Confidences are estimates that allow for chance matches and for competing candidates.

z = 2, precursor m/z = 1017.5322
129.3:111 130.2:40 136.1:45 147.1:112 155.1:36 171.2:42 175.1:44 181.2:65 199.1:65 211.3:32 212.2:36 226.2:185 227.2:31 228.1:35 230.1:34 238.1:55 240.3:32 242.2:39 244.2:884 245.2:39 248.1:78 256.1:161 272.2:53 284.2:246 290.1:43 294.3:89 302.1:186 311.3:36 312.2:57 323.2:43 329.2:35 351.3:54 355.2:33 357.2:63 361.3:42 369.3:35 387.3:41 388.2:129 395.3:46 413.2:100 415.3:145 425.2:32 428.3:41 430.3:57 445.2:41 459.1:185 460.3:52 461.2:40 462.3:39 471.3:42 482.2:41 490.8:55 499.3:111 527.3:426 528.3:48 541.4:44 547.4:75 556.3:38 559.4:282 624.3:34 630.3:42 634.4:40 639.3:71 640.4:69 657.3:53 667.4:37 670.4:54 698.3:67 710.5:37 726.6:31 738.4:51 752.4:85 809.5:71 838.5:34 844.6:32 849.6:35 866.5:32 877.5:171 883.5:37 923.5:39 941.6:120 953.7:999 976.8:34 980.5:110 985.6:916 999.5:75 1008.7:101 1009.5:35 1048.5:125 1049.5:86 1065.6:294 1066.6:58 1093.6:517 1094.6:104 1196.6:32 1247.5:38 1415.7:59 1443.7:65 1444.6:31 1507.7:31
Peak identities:
m/z 147.1: y1 +K
m/z 244.2: y2 +P
m/z 430.3: y3 +W
m/z 527.3: y4 +P
m/z 640.4: y5 +L
m/z 844.6: y7 +GM[Oxidation]
m/z 941.6: y8 +P
m/z 228.1: b2 +RA
m/z 357.2: b3 +E
m/z 428.3: b4 +A
m/z 499.3: b5 +A
m/z 667.4: b7 +PA
m/z 738.4: b8 +A
m/z 809.5: b9 +A
m/z 866.5: b10 +G
m/z 980.5: b12 +GG
m/z 1093.6: b13 +I
m/z 226.2: y2-H2O
m/z 413.2: y3-NH3
m/z 211.3: b2-NH3
m/z 482.2: b5-NH3
m/z 129.3: a1
m/z 329.2: a3
m/z 471.3: a5
m/z 639.3: a7
m/z 710.5: a8
m/z 1065.6: a13
m/z 1008.7: prec-H2O²⁺
m/z 528.3: y4 isotope
Assignment: RAEAAPAAAGGGIPGM[Oxidation]LPWPK (very high)
Formula: C91H144N26O25S
Share of listed intensity explained: 38%
Backbone bonds with an ion: 16 of 20
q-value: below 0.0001
Neutral mass: 2033.050 Da

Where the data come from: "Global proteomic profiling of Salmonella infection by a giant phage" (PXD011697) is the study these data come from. The specimen is from Salmonella phage SPN3US. Sample conditions: material: cells; medium: M9CA medium with glucose. The peptides result from digestion with trypsin. Analysis was carried out on Orbitrap Fusion Lumos. Low-resolution MS/MS; allow 0.5 m/z on fragment masses.